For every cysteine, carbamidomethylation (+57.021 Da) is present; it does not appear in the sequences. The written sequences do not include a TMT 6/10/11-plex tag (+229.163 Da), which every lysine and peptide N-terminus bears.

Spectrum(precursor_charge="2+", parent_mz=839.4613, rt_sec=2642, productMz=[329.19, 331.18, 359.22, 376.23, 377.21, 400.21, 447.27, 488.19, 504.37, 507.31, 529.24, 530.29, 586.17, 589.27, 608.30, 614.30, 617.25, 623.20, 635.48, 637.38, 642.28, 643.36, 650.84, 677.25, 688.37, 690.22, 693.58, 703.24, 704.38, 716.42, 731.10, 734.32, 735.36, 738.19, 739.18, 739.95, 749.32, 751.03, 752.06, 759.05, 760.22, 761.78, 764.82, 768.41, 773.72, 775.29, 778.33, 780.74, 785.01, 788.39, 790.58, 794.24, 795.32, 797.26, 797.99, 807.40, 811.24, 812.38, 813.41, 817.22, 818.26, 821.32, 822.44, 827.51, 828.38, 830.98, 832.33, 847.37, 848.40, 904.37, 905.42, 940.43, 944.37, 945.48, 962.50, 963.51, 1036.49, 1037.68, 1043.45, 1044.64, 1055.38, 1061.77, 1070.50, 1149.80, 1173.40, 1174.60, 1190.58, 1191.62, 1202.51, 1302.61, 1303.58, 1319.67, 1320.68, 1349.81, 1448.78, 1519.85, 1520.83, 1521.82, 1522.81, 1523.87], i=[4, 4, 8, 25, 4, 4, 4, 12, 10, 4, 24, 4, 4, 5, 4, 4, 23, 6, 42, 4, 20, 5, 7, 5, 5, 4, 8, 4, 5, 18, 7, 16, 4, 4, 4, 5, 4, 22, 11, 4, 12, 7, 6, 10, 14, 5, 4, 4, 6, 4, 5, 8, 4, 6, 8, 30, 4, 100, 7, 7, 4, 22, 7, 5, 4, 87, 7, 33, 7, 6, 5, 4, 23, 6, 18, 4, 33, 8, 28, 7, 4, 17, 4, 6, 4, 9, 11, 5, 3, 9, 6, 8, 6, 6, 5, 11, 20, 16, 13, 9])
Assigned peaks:
376.23 → y_1
504.37 → y_2
635.48 → y_3
734.32 → y_4
847.37 → y_5
962.50 → y_6
1061.77 → y_7
1190.58 → y_8
1319.67 → y_9
359.22 → b_1
488.19 → b_2
617.25 → b_3
944.37 → b_6
1043.45 → b_7
1174.60 → b_8
1302.61 → b_9
331.18 → a_1
589.27 → a_3
688.37 → a_4
716.42 → b_4 or y_4-H2O
377.21 → y_1 isotope
735.36 → y_4 isotope
848.40 → y_5 isotope
963.51 → y_6 isotope
1191.62 → y_8 isotope
1303.58 → b_9 isotope
1320.68 → y_9 isotope
Peptide call: EEEVDLVMQK
Certainty: 99%
Modified residues: only the fixed ones | Formula: C67[13C]8H126N14[15N]2O24S | Precursor mass error: +1.2 ppm | Backbone bonds with an ion: 9 of 9 | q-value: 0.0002 | Source protein: Serine/threonine-protein kinase MRCK alpha (CDC42BPA, Q5VT25) | Protein's organism: Homo sapiens | Residues whose order the peaks leave open: none

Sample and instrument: Species sampled: Homo sapiens. Doxycycline-induced AT1R-APEX cells, biotin-phenol/H2O2 labeling, TCA precipitation, streptavidin enrichment, LysC/trypsin on-bead digestion, SL-TMT labeling and pooling, Sep-Pak C18; Orbitrap Fusion / Fusion Lumos LC-MS/MS. Experimental condition: material: cells (streptavidin-enriched proximity-labeled proteins); genotype: doxycycline-inducible AT1R-APEX overexpression; extract: biotin-streptavidin enrichment; method: TMT multiplexed labeling, Orbitrap. Proteolytic enzyme: trypsin. Tandem mass spectra were obtained by CID. The fragment scans are low resolution (about ±0.5 m/z).